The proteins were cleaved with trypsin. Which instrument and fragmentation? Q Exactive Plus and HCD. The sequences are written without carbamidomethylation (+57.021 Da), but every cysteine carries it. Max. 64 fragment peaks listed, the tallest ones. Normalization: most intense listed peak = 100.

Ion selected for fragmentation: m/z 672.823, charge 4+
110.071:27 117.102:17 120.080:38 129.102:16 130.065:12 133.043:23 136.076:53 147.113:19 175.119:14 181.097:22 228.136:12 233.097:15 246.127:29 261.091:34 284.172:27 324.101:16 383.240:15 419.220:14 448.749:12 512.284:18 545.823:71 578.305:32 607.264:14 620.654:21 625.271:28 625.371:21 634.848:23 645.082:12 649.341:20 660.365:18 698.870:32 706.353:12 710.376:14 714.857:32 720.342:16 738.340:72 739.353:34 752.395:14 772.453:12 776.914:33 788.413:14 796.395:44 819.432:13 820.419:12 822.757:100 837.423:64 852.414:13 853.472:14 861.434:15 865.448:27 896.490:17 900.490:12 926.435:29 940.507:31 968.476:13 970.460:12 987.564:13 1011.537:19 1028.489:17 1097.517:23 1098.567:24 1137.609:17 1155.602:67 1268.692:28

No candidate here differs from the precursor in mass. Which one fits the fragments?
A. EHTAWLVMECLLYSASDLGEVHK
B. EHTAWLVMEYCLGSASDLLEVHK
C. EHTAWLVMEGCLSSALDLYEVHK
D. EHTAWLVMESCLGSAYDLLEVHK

Answer B: EHTAWLVMEYCLGSASDLLEVHK.

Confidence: secure
Fragment ions: {"Imm-H": 110.071, "y1-H2O": 129.102, "Imm-C(cam)": 133.043, "Imm-Y": 136.076, "y1": 147.113, "internal ME-CO": 233.097, "internal ME": 261.091, "y2": 284.172, "internal YC": 324.101, "y3": 383.240, "b7²⁺": 419.220, "y4": 512.284, "y11²⁺": 578.305, "b5-H2O": 607.264, "b5": 625.271, "y5": 625.371, "y12²⁺": 634.848, "y13-NH3²⁺": 706.353, "y13²⁺": 714.857, "b6-H2O": 720.342, "y14²⁺": 796.395, "b7": 837.423, "y15-NH3²⁺": 852.414, "y7": 853.472, "y16²⁺": 926.435, "y8": 940.507, "b8": 968.476, "y9": 1011.537, "b9": 1097.517, "y10": 1098.567, "y11-H2O": 1137.609, "y11": 1155.602, "y12": 1268.692}